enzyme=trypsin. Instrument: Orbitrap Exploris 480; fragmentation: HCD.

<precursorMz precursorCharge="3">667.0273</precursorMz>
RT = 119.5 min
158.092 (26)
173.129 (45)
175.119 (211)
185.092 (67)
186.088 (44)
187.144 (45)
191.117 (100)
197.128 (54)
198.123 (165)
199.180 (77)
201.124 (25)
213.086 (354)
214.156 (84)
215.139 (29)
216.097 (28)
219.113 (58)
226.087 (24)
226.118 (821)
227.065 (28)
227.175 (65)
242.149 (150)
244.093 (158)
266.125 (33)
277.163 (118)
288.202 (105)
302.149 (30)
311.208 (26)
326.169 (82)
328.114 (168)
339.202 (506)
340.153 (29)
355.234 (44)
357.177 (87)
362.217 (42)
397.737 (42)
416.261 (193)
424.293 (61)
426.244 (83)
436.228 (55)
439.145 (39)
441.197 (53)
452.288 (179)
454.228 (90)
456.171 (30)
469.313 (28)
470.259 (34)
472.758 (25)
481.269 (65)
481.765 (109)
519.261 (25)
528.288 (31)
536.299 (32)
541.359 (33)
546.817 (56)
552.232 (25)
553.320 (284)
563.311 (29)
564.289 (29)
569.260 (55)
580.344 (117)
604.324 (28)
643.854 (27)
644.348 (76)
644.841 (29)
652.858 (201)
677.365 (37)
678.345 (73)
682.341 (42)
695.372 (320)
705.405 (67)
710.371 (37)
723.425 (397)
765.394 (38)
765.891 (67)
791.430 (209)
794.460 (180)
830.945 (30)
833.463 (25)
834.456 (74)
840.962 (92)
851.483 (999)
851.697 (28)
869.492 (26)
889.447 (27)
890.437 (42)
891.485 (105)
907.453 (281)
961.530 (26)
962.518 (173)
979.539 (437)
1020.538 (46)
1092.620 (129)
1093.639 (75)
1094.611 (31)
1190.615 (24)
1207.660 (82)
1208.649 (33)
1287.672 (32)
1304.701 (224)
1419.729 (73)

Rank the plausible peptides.
PQLLQDPDLQGAGLHQIR (confidence 99%)

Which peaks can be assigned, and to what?
y1-NH3+ 158.092 | y1+ 175.119 | internal DP-CO 185.092 | internal QG 186.088 | a2+ 198.123 | internal LL-CO 199.180 | internal DP 213.086 | internal QL-CO 214.156 | internal QD-CO 216.097 | b2+ 226.118 | internal LL 227.175 | internal QL 242.149 | internal QD 244.093 | internal HQ 266.125 | y4++ 277.163 | y2+ 288.202 | a3+ 311.208 | internal PDL 326.169 | internal DPD 328.114 | b3+ 339.202 | internal QLL 355.234 | internal LQD 357.177 | y6++ 362.217 | y7++ 397.737 | y3+ 416.261 | a4+ 424.293 | y8++ 426.244 | internal GLHQ 436.228 | internal DPDL 441.197 | b4+ 452.288 | internal LQDP 454.228 | internal QDPD 456.171 | internal LLQD 470.259 | y9-NH3++ 481.765 | y4-NH3+ 536.299 | y10++ 546.817 | y4+ 553.320 | b5-NH3+ 563.311 | b5+ 580.344 | y11++ 604.324 | y12-H2O++ 643.854 | y12-NH3++ 644.348 | y12++ 652.858 | b6-H2O+ 677.365 | b6-NH3+ 678.345 | b6+ 695.372 | y13++ 710.371 | y6+ 723.425 | y14-H2O++ 765.394 | y14-NH3++ 765.891 | y7+ 794.460 | y15++ 830.945 | y8-NH3+ 834.456 | y8+ 851.483 | b8-H2O+ 889.447 | b8-NH3+ 890.437 | b8+ 907.453 | y9-NH3+ 962.518 | y9+ 979.539 | b9+ 1020.538 | y10+ 1092.620 | y11-NH3+ 1190.615 | y11+ 1207.660 | y12-NH3+ 1287.672 | y12+ 1304.701 | y13+ 1419.729

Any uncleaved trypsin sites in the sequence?
The peptide contains none.

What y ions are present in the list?
y1, y2, y3, y4, y6, y7, y8, y9, y10, y11, y12, y13 and y15.

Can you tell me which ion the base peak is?
You are looking at y8+ at m/z 851.483, which corresponds to the last 8 residues (GAGLHQIR), charge 1+.